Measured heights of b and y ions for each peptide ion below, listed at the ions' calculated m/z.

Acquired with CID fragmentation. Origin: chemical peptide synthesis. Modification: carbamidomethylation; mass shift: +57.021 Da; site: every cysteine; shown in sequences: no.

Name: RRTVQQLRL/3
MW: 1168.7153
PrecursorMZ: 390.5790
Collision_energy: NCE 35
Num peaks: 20
132.102 5 y1
157.108 6 b2^2
201.147 2 y3^2
207.632 13 b3^2
257.166 5 b4^2
265.176 2 y4^2
288.203 18 y2
313.210 6 b2
321.196 18 b5^2
385.225 100 b6^2
401.287 27 y3
441.767 45 b7^2
507.314 5 y8^2
513.326 10 b4
529.346 66 y4
641.384 4 b5
657.404 16 y5
756.473 7 y6
769.443 1 b6
857.520 4 y7

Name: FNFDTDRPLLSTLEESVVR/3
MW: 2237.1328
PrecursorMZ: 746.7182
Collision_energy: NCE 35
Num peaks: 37
262.119 24 b2
274.187 8 y2
295.169 5 y5^2
373.256 16 y3
409.187 14 b3
448.698 12 b7^2
460.288 30 y4
466.756 9 y8^2
497.225 13 b8^2
510.272 19 y9^2
524.214 6 b4
553.767 6 b9^2
589.330 47 y5
610.309 35 b10^2
625.262 13 b5
653.825 19 b11^2
671.882 10 y12^2
704.349 28 b12^2
718.373 100 y6
740.289 3 b6
807.446 7 y14^2
825.412 7 b14^2
831.457 23 y7
857.970 24 y15^2
889.933 24 b15^2
915.484 27 y16^2
933.449 31 b16^2
982.984 7 b17^2
989.018 68 y17^2
993.442 3 b8
1019.537 13 y9
1032.518 4 b18^2
1046.039 8 y18^2
1106.526 11 b9
1132.621 17 y10
1219.611 4 b10
1306.643 1 b11

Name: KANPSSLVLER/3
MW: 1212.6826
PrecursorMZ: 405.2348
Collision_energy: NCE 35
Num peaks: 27
175.119 5 y1
200.139 1 b2
206.121 1 b4^2
209.126 11 y3^2
249.637 11 b5^2
258.661 24 y4^2
293.153 2 b6^2
304.162 29 y2
314.182 7 b3
315.203 14 y5^2
349.695 43 b7^2
358.719 12 y6^2
399.229 33 b8^2
411.235 1 b4
417.246 100 y3
450.761 4 y8^2
455.771 29 b9^2
498.267 7 b5
516.314 54 y4
520.293 8 b10^2
543.301 3 y10^2
585.299 15 b6
629.398 5 y5
698.383 45 b7
716.430 8 y6
797.452 7 b8
900.515 1 y8

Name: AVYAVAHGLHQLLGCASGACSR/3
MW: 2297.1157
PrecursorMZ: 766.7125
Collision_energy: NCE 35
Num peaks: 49
247.113 1 y4^2
262.151 2 y2
319.140 1 y6^2
334.176 4 b3
385.203 3 b8^2
405.213 7 b4
422.182 5 y3
434.674 5 y8^2
463.184 1 y9^2
493.219 9 y4
504.282 10 b5
510.275 9 b10^2
519.726 7 y10^2
550.240 27 y5
574.304 56 b11^2
575.319 13 b6
576.268 5 y11^2
630.846 100 b12^2
637.272 41 y6
640.298 4 y12^2
687.388 75 b13^2
708.309 27 y7
712.378 11 b7
715.899 25 b14^2
769.399 1 b8
793.880 19 y15^2
795.914 13 b15^2
831.433 38 b16^2
862.409 27 y16^2
868.340 22 y8
874.949 27 b17^2
882.483 11 b9
897.928 35 y17^2
925.361 95 y9
938.978 8 b19^2
947.462 15 y18^2
982.981 25 y19^2
1018.993 16 b20^2
1019.542 16 b10
1038.446 28 y10
1062.509 6 b21^2
1064.512 26 y20^2
1147.601 3 b11
1151.530 12 y11
1260.685 2 b12
1279.588 5 y12
1373.769 1 b13
1416.647 1 y13
1430.790 1 b14